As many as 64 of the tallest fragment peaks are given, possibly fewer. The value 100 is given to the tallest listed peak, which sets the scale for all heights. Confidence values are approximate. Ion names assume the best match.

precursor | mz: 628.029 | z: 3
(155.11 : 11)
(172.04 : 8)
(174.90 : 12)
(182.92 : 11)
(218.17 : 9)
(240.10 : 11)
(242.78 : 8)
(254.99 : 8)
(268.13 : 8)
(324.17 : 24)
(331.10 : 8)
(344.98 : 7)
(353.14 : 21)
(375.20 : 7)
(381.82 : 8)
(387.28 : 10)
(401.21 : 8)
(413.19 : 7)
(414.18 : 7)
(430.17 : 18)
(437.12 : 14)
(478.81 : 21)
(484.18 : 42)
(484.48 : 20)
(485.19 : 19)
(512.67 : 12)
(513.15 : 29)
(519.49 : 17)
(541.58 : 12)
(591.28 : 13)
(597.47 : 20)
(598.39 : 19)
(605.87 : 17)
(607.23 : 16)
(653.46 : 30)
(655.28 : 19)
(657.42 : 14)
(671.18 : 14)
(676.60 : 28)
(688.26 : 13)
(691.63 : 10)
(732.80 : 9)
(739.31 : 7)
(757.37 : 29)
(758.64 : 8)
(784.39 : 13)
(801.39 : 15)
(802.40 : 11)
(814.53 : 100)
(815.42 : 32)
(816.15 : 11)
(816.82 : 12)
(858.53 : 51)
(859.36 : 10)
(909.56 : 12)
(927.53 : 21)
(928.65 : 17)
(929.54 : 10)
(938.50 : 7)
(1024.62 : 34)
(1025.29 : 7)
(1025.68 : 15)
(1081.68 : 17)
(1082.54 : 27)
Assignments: 242.78 is y4++; 344.98 is b6++; 387.28 is y3; 401.21 is b7++; 484.18 is y4; 513.15 is y9++; 541.58 is y10++; 597.47 is y5; 757.37 is y6; 801.39 is b7; 814.53 is y7; 815.42 is y7 isotope; 858.53 is b8; 859.36 is b8 isotope; 927.53 is y8; 938.50 is b9-NH3; 1024.62 is y9; 1081.68 is y10
Suggested sequence: KFAVQNLGPLGC(cam)LPIVR - 99%
Mods: carbamidomethylation on C12; Molecular formula: C86H144N24O21S; Theoretical neutral mass: 1881.0659 Da; Cleavages seen: 9 of 16; Measured neutral mass: 1881.065 Da

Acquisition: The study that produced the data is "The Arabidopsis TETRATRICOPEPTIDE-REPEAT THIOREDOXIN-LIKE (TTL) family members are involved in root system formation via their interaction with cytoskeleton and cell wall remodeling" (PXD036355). The sample was taken from Arabidopsis thaliana. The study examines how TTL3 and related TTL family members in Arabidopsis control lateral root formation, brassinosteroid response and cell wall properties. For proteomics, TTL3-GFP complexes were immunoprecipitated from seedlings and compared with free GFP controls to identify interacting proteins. Two-week-old seedlings expressing TTL3-GFP or free GFP; anti-GFP microbead immunoprecipitation, SDC elution, reduction/alkylation, SP3 digestion, C18 stage-tip desalting; 50 cm PepMap C18 nanoLC on Orbitrap Fusion with CID and HCD ion-trap MS/MS. Recorded for this sample: material: seedlings (2-week-old); extract: anti-GFP immunoprecipitate. Proteolysis was carried out with trypsin. MS instrument: Orbitrap Fusion. Fragment m/z values are accurate only to about 0.5.